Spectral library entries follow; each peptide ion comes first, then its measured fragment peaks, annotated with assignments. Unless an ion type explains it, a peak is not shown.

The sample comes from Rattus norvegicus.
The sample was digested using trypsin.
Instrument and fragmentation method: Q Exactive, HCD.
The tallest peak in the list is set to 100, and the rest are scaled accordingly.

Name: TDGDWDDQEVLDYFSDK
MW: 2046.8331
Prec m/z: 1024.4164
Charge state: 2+
Product m/z,INTENSITY,Ion
147.113,25,y_1
159.092,100,Imm-W
217.082,60,b_2
262.140,25,y_2
349.171,79,y_3
389.130,49,b_4
496.240,76,y_4
547.212,24,a_5
575.212,23,b_5
659.303,99,y_5
774.329,84,y_6
887.413,93,y_7
986.480,70,y_8
1115.525,61,y_9
1226.555,35,y_10-17
1243.583,22,y_10
1358.608,43,y_11
1359.609,52,y_11 isotope
1473.640,69,y_12
1659.723,21,y_13
Confidence: 90%

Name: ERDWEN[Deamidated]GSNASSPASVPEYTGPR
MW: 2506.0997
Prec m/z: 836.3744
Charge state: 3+
Product m/z,INTENSITY,Ion
141.102,5,internal PA-28
169.097,5,internal PA
175.119,2,y_1
227.102,2,internal PE
238.118,14,internal SPA-18
256.129,9,internal SPA
329.190,3,y_3
355.198,2,internal PASV
410.201,10,y_7(2+)
430.241,2,y_4
536.209,2,b_9-18(2+)
571.727,2,b_10-18(2+)
580.732,8,b_10(2+)
593.300,6,y_5
658.769,2,b_12-18(2+)
698.289,2,b_5-18
716.293,2,b_5
722.340,3,y_6
802.378,2,y_7-17
819.396,100,y_7
831.317,7,b_6
918.462,8,y_8
975.374,3,b_8
1005.490,15,y_9
1076.536,9,y_10
1089.430,6,b_9
1132.458,2,a_10
1160.450,8,b_10
1173.586,33,y_11
1229.475,3,b_11-18
1247.477,9,b_11
1260.621,6,y_12
1316.506,8,b_12-18
1334.513,21,b_12
1347.654,5,y_13
Confidence: 98%